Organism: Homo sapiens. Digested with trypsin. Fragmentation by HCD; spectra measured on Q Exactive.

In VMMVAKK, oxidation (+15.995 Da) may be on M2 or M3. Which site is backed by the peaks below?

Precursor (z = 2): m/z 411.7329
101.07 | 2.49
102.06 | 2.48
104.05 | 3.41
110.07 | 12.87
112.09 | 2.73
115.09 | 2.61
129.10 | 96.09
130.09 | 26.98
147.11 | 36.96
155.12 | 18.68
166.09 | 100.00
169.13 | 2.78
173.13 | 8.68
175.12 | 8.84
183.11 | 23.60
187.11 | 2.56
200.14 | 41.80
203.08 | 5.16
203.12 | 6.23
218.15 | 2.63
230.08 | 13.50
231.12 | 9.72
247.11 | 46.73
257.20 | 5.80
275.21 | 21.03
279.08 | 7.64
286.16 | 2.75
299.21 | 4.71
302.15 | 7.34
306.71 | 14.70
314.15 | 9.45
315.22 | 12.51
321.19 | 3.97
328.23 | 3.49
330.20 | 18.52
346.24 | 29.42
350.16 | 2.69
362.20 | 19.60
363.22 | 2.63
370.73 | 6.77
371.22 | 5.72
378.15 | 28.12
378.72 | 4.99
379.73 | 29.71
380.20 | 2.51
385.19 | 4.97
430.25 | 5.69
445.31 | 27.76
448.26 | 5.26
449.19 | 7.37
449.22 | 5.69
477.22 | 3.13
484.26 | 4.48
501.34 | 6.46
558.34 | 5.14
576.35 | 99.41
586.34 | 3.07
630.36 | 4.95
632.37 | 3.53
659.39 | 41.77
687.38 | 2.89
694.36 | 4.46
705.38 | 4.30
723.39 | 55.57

Modified at M2: VM[+15.9949]MVAKK. Looking at b2 at 247.11 and y5 at 576.35, the match is with M2, not with M3.

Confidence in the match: confident
Ions assigned: 147.11 is y1 | 275.21 is y2 | 346.24 is y3 | 445.31 is y4 | 576.35 is y5 | 723.39 is y6 | 362.20 is y6(2+) | 247.11 is b2 | 378.15 is b3 | 477.22 is b4 | 129.10 is y1-H2O | 130.09 is y1-NH3 | 257.20 is y2-H2O | 328.23 is y3-H2O | 659.39 is y6-CH4SO | 330.20 is y6-CH4SO(2+) | 183.11 is b2-CH4SO | 314.15 is b3-CH4SO | 484.26 is b5-CH4SO | 350.16 is a3 | 449.22 is a4 | 379.73 is parent-CH4SO(2+) | 299.21 is int VAK | 302.15 is int MVA | 430.25 is int MVAK | 449.19 is int M[+15.9949]MVA | 104.05 is M immonium